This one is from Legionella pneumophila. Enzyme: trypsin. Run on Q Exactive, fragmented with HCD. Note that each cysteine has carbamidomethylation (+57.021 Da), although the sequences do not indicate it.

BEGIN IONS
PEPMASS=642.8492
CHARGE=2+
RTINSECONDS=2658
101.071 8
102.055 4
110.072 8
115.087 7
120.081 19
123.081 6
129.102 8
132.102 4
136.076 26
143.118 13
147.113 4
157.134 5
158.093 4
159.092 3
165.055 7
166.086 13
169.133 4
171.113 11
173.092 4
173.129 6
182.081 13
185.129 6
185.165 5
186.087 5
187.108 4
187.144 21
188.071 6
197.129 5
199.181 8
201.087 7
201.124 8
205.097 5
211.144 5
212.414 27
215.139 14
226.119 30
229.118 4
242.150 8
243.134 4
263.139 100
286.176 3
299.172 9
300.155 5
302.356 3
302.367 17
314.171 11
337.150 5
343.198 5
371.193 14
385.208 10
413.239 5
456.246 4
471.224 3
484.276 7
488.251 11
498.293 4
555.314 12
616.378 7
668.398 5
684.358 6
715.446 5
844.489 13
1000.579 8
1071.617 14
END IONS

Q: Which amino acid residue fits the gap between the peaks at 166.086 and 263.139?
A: Gap 97.053: proline (P), residue mass 97.053.

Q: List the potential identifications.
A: AVAEIALEPQPF [very high, 99%]

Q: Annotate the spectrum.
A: imm Q (101.071) | imm E (102.055) | imm F (120.081) | a2 (143.118) | y1 (166.086) | b2 (171.113) | b3 (242.150) | y2 (263.139) | internal VAE (300.155) | internal AEI (314.171) | a4 (343.198) | b4 (371.193) | internal AEIA (385.208) | internal VAEI (413.239) | y4-17 (471.224) | b5 (484.276) | y4 (488.251) | b6 (555.314) | b7 (668.398)

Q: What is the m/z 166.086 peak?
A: The ion y1 accounts for m/z 166.086: the last residue (F), charge 1+.

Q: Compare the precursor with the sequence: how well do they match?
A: The mass error is +6.0 ppm, as the calculated m/z is 642.8454.